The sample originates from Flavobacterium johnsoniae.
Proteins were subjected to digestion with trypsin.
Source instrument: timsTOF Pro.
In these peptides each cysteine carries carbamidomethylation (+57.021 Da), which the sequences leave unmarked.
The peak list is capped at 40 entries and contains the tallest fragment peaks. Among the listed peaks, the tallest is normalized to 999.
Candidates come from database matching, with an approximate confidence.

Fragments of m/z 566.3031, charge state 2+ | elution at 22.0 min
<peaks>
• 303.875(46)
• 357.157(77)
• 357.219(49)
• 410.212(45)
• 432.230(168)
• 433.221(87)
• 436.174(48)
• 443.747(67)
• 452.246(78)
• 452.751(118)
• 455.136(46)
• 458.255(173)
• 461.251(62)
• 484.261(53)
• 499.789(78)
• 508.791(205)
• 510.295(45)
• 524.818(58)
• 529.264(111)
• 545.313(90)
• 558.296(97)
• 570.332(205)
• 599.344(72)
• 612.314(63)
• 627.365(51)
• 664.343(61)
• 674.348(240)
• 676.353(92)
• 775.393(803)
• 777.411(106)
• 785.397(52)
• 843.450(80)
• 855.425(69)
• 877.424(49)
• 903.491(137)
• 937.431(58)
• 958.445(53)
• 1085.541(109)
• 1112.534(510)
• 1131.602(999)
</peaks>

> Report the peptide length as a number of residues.
The peptide is 10 residues long.

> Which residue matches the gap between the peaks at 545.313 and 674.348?
Difference 129.035, in line with glutamate (E) (residue mass 129.043).

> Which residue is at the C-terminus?
That is arginine (R).

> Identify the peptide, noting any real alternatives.
DLKTEIAEGR
Confidence: 0.99
Runners-up: n/a

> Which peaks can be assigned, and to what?
- 545.313: y5
- 674.348: y6
- 775.393: y7
- 903.491: y8
- 452.246: y8(2+)
- 508.791: y9(2+)
- 357.219: b3
- 458.255: b4
- 499.789: y9-H2O(2+)
- 1131.602: p

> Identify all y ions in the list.
y5, y6, y7, y8 and y9.

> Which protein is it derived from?
DNA-binding transcriptional response regulator, NtrC family, contains REC, AAA-type ATPase, and a Fis-type DNA-binding domains (SAMN05444388_102628, A0A1M5JPQ4), residues 284 to 293 (shared; other genes: 1).

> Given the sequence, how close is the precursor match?
The calculated m/z comes out at 566.3039, for an error of -1.3 ppm.